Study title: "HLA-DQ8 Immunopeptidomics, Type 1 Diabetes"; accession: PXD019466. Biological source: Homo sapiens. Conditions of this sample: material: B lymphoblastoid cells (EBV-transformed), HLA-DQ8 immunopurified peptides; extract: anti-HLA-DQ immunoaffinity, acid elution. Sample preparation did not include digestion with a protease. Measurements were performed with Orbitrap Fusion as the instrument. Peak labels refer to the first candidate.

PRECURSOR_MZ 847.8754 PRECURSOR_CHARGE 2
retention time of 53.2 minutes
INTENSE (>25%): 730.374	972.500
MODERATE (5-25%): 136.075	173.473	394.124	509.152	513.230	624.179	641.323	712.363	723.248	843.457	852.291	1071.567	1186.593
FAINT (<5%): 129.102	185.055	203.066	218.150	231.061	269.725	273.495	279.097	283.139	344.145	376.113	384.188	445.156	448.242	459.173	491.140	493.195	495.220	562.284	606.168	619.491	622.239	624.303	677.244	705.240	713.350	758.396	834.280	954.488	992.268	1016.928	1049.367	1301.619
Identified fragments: y2+ 218.150, y4+ 448.242, y5+ 562.284, y7+ 730.374, y8+ 843.457, y9+ 972.500, y10+ 1071.567, y11+ 1186.593, y12+ 1301.619, b2+ 231.061, b3+ 394.124, b4+ 509.152, b5+ 624.179, b6+ 723.248, b7+ 852.291, y7-H2O+ 712.363, y7-NH3+ 713.350, y9-H2O+ 954.488, b3-H2O+ 376.113, b4-H2O+ 491.140, b5-H2O+ 606.168, b6-H2O+ 705.240, b7-H2O+ 834.280, a2+ 203.066, internal DY 279.097, internal PAN 283.139, internal DVE 344.145, internal PANT 384.188, internal DDVE 459.173, internal YDDV 493.195, internal PANTE 513.230, internal PANTEK 641.323, immonium Y 136.075
Top candidate: DDYDDVEIPANTEKA (confident)
Mods: none; Calculated monoisotopic mass: 1693.7319 Da; Mass error: +2.6 ppm; Taxon: Homo sapiens; Neutral mass: 1693.736 Da